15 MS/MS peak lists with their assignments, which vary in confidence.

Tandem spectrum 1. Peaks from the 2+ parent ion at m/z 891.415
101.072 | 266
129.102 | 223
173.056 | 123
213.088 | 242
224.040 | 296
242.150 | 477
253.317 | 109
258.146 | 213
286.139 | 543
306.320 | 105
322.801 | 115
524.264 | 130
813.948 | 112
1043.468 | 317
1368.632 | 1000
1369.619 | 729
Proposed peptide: GDIQPDLFENEYE[+14.0157]AK, probability 0.35
Neutral mass: 1780.815 Da
Fragment ions: {"101.072": "immonium Q", "129.102": "y1-H2O+", "173.056": "b2+", "213.088": "internal-PD", "242.150": "internal-IQ", "258.146": "a3+", "286.139": "b3+", "1043.468": "y8+", "1368.632": "y11+"}

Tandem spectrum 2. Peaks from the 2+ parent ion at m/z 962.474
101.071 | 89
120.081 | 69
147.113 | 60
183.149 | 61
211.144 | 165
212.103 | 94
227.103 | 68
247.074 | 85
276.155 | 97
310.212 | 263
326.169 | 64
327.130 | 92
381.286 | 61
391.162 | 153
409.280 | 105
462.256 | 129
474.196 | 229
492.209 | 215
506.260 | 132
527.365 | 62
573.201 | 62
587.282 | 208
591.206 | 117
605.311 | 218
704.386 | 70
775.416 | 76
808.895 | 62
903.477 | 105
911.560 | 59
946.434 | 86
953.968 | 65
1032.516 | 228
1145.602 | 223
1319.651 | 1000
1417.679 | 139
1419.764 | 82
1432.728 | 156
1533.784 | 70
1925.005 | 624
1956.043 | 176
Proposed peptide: FDQTIC[+71.0371]LEQAVE[+14.0157]SVEK, probability 0.40
Neutral mass: 1922.933 Da
Fragment ions: {"101.071": "immonium Q", "120.081": "immonium F", "147.113": "y1+", "276.155": "y2+", "391.162": "b3+", "462.256": "y4+", "474.196": "b4-H2O+", "492.209": "b4+", "587.282": "b5-H2O+", "605.311": "y5+", "704.386": "y6+", "775.416": "y7+", "903.477": "y8+", "953.968": "precursor-NH3++", "1032.516": "y9+", "1145.602": "y10+", "1432.728": "y12+", "1533.784": "y13+"}

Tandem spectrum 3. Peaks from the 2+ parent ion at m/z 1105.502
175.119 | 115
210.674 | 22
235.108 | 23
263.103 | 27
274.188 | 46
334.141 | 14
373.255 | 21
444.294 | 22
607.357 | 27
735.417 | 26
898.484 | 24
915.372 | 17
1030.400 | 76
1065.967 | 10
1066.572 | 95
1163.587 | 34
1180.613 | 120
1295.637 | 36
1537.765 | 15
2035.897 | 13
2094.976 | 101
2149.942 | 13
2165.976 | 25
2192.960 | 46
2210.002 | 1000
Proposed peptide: DFATSELEDNPAYQYAVVR with a sodium ion in place of a proton (+21.982 Da) (unlocalised), probability 0.90
Neutral mass: 2208.989 Da
Fragment ions: {"175.119": "y1+", "235.108": "a2+", "263.103": "b2+", "274.188": "y2+", "334.141": "b3+", "373.255": "y3+", "444.294": "y4+", "607.357": "y5+", "735.417": "y6+", "898.484": "y7+", "915.372": "b8+", "1030.400": "b9+", "1066.572": "y9+", "1163.587": "y10-NH3+", "1180.613": "y10+", "1295.637": "y11+", "1537.765": "y13+", "2035.897": "b18+", "2094.976": "y18+", "2210.002": "precursor+"}

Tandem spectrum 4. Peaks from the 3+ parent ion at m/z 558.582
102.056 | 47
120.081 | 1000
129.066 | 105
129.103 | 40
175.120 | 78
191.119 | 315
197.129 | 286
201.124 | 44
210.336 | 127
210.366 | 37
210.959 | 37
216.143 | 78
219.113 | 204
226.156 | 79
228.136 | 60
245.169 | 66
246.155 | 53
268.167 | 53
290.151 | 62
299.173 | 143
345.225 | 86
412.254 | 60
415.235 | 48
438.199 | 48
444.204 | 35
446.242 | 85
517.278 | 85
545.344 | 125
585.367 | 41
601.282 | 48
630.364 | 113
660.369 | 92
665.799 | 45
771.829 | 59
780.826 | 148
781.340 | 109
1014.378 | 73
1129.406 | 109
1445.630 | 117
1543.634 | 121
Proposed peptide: LDDEGAFIDDSIVAR with a calcium ion in place of two protons (+37.947 Da) (unlocalised), probability 0.90
Neutral mass: 1672.724 Da
Fragment ions: {"102.056": "immonium E", "120.081": "immonium F", "129.066": "internal-GA", "175.120": "y1+", "191.119": "internal-AF-CO", "201.124": "a2+", "219.113": "internal-AF", "246.155": "y2+", "345.225": "y3+", "444.204": "y12+++", "545.344": "y5+", "601.282": "y11++", "660.369": "y6+", "665.799": "y12++", "771.829": "y14-H2O++", "780.826": "y14++", "1014.378": "b9+", "1129.406": "b10+", "1445.630": "y13+", "1543.634": "y14-NH3+"}

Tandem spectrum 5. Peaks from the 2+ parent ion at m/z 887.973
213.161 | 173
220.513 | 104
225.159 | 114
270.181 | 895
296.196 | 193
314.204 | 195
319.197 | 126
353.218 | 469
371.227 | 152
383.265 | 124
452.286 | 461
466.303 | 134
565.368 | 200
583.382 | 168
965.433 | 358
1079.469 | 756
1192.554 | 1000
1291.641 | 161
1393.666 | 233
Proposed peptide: none found
Neutral mass: 1773.931 Da

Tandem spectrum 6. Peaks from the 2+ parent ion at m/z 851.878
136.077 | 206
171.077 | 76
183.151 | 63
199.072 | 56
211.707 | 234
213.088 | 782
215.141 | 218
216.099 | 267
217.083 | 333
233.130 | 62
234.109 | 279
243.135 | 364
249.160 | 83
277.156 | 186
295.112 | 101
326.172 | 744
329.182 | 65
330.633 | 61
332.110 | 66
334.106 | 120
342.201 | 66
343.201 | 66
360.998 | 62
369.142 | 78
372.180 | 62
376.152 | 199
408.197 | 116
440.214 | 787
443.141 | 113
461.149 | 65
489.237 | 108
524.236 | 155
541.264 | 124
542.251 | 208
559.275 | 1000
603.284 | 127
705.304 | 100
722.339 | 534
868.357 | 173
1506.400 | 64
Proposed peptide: IEESDMYLYPDLNT, probability 0.90
Mods: none; Backbone bonds with an ion: 5 of 13; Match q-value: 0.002; Neutral mass: 1701.741 Da; Peptide ends: one end was not made by the enzyme
Fragment ions: {"136.077": "immonium Y", "213.088": "internal-PD", "215.141": "a2+", "216.099": "y2-H2O+", "217.083": "y2-NH3+", "234.109": "y2+", "243.135": "b2+", "249.160": "internal-YL-CO", "277.156": "internal-YL", "295.112": "internal-MY", "326.172": "internal-PDL", "329.182": "y3-H2O+", "332.110": "internal-ESD", "334.106": "internal-SDM", "372.180": "b3+", "376.152": "internal-YPD", "408.197": "internal-MYL", "440.214": "internal-PDLN", "489.237": "internal-LYPD", "541.264": "y5-H2O+", "542.251": "y5-NH3+", "559.275": "y5+", "722.339": "y6+"}

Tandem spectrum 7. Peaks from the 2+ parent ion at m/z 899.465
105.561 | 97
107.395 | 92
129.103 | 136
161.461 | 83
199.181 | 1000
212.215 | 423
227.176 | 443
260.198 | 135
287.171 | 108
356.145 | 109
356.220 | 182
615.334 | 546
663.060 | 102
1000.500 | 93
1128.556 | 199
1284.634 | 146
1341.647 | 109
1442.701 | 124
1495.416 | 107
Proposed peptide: LIETGGVQE[+14.0157]QNPEELK, probability 0.85
Mods: methylation on E9; Backbone bonds with an ion: 8 of 15; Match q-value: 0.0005; Neutral mass: 1796.915 Da
Fragment ions: {"129.103": "y1-H2O+", "199.181": "a2+", "227.176": "b2+", "260.198": "y2+", "356.145": "internal-PEE", "356.220": "b3+", "615.334": "y5+", "1000.500": "y8+", "1128.556": "y9+", "1284.634": "y11+", "1341.647": "y12+", "1442.701": "y13+"}

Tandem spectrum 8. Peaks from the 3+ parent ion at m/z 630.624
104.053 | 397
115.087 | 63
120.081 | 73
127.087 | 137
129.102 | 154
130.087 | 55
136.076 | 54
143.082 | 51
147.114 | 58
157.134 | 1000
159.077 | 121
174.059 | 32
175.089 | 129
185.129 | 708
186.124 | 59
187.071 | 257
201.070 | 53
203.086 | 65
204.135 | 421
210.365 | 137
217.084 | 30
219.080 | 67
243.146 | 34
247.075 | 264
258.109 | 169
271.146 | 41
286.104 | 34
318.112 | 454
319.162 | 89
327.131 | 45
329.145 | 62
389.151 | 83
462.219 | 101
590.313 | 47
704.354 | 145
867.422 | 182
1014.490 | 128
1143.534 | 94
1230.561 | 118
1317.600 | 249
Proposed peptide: LAMDAASSEFYNKE[+14.0157]DGK, probability 0.85
Mods: methylation on E14; Backbone bonds with an ion: 12 of 16; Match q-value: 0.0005; Neutral mass: 1888.850 Da
Fragment ions: {"104.053": "immonium M", "115.087": "internal-AA-CO", "120.081": "immonium F", "129.102": "y1-H2O+", "130.087": "y1-NH3+", "136.076": "immonium Y", "143.082": "internal-AA", "147.114": "y1+", "157.134": "a2+", "159.077": "internal-AS", "175.089": "internal-AM-CO", "185.129": "b2+", "186.124": "y2-H2O+", "187.071": "internal-DA", "203.086": "internal-AM", "204.135": "y2+", "217.084": "internal-SE", "219.080": "internal-MD-CO", "243.146": "internal-NK", "247.075": "internal-MD", "258.109": "internal-DAA", "318.112": "internal-AMD", "319.162": "y3+", "389.151": "internal-AMDA", "462.219": "y4+", "590.313": "y5+", "704.354": "y6+", "867.422": "y7+", "1014.490": "y8+", "1143.534": "y9+", "1230.561": "y10+", "1317.600": "y11+"}

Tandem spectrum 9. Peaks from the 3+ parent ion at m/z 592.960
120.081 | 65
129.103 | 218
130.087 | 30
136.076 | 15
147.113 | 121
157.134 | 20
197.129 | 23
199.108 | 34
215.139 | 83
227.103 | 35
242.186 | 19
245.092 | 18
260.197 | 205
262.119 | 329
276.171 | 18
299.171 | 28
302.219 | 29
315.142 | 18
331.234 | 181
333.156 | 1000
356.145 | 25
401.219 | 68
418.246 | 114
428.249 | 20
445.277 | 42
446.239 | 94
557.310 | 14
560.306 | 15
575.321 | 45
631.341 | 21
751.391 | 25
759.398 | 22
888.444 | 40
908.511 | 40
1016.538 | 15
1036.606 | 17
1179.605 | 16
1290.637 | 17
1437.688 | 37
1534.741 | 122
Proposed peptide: EIPEEYKEQAEELR[+14.0157], probability 0.20; or EIPEEYKEQAE[+14.0157]ELR, probability 0.10; or EIPEEYKEQAEE[+14.0157]LR, probability 0.10
The peaks do not settle the modification site.
Neutral mass: 1775.858 Da
Fragment ions for the first candidate: {"136.076": "immonium Y", "215.139": "a2+", "302.219": "y2+", "560.306": "y4+", "631.341": "y5+", "759.398": "y6+", "888.444": "y7+", "1016.538": "y8+", "1179.605": "y9+", "1290.637": "y10-H2O+", "1437.688": "y11+", "1534.741": "y12+"}

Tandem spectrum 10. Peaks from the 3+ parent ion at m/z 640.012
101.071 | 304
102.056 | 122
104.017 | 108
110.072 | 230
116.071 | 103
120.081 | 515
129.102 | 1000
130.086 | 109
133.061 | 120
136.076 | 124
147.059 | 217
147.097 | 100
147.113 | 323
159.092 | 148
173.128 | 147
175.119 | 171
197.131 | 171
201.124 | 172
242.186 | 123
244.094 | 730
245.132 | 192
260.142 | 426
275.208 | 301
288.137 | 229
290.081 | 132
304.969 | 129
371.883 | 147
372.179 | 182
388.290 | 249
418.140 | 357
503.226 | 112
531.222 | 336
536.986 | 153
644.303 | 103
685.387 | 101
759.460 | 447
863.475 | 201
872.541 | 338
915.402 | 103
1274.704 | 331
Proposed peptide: unknown
Neutral mass: 1917.014 Da

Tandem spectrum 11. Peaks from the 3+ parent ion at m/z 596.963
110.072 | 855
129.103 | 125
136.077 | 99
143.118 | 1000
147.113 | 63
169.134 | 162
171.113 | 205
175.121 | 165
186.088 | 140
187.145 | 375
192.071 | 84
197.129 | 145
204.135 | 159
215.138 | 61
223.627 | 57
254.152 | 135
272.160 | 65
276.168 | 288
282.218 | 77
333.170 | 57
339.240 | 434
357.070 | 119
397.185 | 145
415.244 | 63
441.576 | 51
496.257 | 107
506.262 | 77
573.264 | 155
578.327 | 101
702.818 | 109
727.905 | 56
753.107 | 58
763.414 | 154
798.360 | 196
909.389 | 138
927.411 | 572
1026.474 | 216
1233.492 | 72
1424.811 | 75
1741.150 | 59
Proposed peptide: GITIST[-18.0106]AHVEYETETR, probability 0.50; or GITIS[-18.0106]TAHVEYETETR, probability 0.30
The peaks do not settle the modification site.
Neutral mass: 1787.867 Da
Fragment ions for the first candidate: {"110.072": "immonium H", "136.077": "immonium Y", "143.118": "a2+", "171.113": "b2+", "175.121": "y1+", "187.145": "internal-IT-CO", "197.129": "internal-IT-H2O", "215.138": "internal-IT", "254.152": "b3-H2O+", "272.160": "b3+", "276.168": "y2+", "496.257": "b10++", "506.262": "y4+", "573.264": "y9-H2O++", "702.818": "y12++", "763.414": "b8+", "798.360": "y6+", "909.389": "y7-H2O+", "927.411": "y7+", "1026.474": "y8+"}

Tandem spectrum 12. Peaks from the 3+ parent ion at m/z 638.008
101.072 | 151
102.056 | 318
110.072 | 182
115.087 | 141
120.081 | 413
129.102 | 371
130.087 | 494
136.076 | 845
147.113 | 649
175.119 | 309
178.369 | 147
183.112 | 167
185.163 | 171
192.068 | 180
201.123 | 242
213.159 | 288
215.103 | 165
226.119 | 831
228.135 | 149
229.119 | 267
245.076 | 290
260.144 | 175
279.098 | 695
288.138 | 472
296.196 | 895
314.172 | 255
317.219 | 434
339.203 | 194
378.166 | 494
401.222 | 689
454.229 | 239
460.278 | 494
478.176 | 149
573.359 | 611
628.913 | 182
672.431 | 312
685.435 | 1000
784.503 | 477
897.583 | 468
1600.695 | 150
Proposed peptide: LC[+71.0371]IPQIDEEQVLE[+14.0157]GLK, probability 0.40
Neutral mass: 1911.002 Da
Fragment ions: {"101.072": "immonium Q", "102.056": "immonium E", "129.102": "y1-H2O+", "130.087": "y1-NH3+", "147.113": "y1+", "260.144": "a2+", "288.138": "b2+", "314.172": "internal-LE[+14.0157]G", "317.219": "y3+", "339.203": "internal-IPQ", "401.222": "b3+", "454.229": "internal-PQID", "460.278": "y4+", "573.359": "y5+", "672.431": "y6+"}

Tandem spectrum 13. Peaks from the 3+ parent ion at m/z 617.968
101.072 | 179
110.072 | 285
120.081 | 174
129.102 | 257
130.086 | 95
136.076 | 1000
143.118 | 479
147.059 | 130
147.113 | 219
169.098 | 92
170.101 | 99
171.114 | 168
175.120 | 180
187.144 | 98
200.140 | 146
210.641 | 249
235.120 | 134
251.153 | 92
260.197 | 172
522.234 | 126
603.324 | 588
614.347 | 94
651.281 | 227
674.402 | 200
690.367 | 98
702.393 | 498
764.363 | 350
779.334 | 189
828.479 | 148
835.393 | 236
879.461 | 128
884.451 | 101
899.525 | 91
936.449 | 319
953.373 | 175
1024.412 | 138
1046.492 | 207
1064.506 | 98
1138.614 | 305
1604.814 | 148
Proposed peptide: MRVNITLAC[+71.0371]TE[+14.0157]C[+71.0371]GER, probability 0.20; or MRVNITLAC[+71.0371]TEC[+71.0371]GE[+14.0157]R, probability 0.20
The peaks do not settle the modification site.
Neutral mass: 1850.882 Da
Fragment ions for the first candidate: {"175.120": "y1+", "614.347": "b5+", "779.334": "y6+", "828.479": "b7+", "899.525": "b8+", "953.373": "y7+", "1024.412": "y8+"}

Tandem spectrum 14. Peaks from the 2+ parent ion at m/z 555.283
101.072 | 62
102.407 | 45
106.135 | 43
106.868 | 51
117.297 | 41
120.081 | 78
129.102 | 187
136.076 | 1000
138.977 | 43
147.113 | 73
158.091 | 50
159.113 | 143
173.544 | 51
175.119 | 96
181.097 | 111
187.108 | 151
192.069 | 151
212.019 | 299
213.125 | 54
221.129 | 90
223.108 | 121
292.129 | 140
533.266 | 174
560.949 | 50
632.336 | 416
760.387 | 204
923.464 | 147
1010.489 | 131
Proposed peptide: VSYQVE[+14.0157]NTR, probability 0.85
Mods: methylation on E6; Backbone bonds with an ion: 6 of 8; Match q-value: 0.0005; Neutral mass: 1108.551 Da
Fragment ions: {"101.072": "immonium Q", "136.076": "immonium Y", "158.091": "y1-NH3+", "159.113": "a2+", "175.119": "y1+", "187.108": "b2+", "292.129": "internal-YQ", "533.266": "y4+", "632.336": "y5+", "760.387": "y6+", "923.464": "y7+", "1010.489": "y8+"}

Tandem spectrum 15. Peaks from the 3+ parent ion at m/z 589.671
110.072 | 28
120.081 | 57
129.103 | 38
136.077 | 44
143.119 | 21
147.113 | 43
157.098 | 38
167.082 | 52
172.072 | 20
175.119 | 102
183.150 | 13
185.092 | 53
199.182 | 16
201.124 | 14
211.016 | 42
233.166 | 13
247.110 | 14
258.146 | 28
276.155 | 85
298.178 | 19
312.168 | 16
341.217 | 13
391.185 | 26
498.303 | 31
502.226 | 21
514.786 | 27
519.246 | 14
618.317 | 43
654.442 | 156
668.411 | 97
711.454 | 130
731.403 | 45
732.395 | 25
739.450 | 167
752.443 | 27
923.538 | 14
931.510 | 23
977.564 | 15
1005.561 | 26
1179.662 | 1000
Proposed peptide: RLLDLGAPSIIVQN[+0.9840]EK, probability 0.98
Mods: deamidation on N14; Backbone bonds with an ion: 11 of 15; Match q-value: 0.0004; Neutral mass: 1765.991 Da
Fragment ions: {"129.103": "y1-H2O+", "147.113": "y1+", "258.146": "y2-H2O+", "276.155": "y2+", "298.178": "internal-PSI", "341.217": "internal-IVQ", "391.185": "y3+", "498.303": "b4+", "514.786": "y9++", "519.246": "y4+", "618.317": "y5+", "668.411": "b6+", "711.454": "a7+", "731.403": "y6+", "739.450": "b7+", "923.538": "b9+", "931.510": "y8+"}

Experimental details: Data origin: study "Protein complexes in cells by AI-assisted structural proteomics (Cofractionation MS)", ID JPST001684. The origin of the sample is Bacillus subtilis subsp. subtilis str. 168. Peptides were produced with trypsin as the protease. Acquisition instrument: Q Exactive.